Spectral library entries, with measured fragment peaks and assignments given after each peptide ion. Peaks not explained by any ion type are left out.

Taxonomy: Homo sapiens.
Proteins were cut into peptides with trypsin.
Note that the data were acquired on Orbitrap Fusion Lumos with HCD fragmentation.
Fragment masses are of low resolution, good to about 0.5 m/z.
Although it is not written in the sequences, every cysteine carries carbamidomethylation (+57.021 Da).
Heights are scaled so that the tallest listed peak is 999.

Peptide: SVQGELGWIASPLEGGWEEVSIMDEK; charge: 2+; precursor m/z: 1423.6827
* 129.1 -> 273 (y1-H2O)
* 159.0 -> 273 (immonium W)
* 276.1 -> 243 (y2)
* 315.1 -> 414 (b3)
* 391.2 -> 514 (y3)
* 501.1 -> 301 (b5)
* 522.3 -> 614 (y4)
* 614.4 -> 294 (b6)
* 635.4 -> 326 (y5)
* 643.3 -> 302 (a7)
* 653.3 -> 498 (b7-H2O)
* 654.3 -> 547 (b7-NH3)
* 671.3 -> 547 (b7)
* 722.4 -> 999 (y6)
* 723.4 -> 345 (y6 isotope)
* 811.6 -> 288 (y14^2+)
* 821.5 -> 528 (y7)
* 857.4 -> 803 (b8)
* 858.3 -> 354 (b8 isotope)
* 952.5 -> 282 (b9-H2O)
* 970.5 -> 389 (b9)
* 1079.4 -> 309 (y9)
* 1128.7 -> 237 (b11)
* 1379.6 -> 247 (y12)
P(correct): 99%